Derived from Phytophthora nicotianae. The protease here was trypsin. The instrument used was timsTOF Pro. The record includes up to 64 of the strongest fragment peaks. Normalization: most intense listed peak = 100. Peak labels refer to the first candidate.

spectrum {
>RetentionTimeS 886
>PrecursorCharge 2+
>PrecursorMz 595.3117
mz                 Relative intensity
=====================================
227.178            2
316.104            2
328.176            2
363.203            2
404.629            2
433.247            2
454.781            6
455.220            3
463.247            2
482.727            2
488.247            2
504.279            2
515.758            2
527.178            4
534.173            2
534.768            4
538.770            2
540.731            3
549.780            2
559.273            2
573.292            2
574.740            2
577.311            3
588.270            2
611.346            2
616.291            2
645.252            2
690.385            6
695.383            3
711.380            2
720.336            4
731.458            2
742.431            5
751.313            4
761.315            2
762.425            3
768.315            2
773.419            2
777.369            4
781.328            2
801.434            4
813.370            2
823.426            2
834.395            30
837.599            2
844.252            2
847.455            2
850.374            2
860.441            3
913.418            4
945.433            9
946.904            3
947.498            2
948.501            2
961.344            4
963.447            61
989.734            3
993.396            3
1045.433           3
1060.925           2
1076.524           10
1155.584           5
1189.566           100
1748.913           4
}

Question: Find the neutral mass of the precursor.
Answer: It is 1188.609 Da, since (m/z − 1.00728) × 2 gives that value.

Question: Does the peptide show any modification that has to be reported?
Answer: No, none.

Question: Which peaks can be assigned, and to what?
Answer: {"y4+": 504.279, "y7+ +SGE": 777.369, "y8+ +G": 834.395, "y9+ +E": 963.447, "y10+ +L": 1076.524, "y10++": 538.770, "b2+ +IL": 227.178, "y5-NH3+": 616.291, "y9-H2O+": 945.433}

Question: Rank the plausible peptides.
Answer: ILEGSGEELSR
Conf.: 99%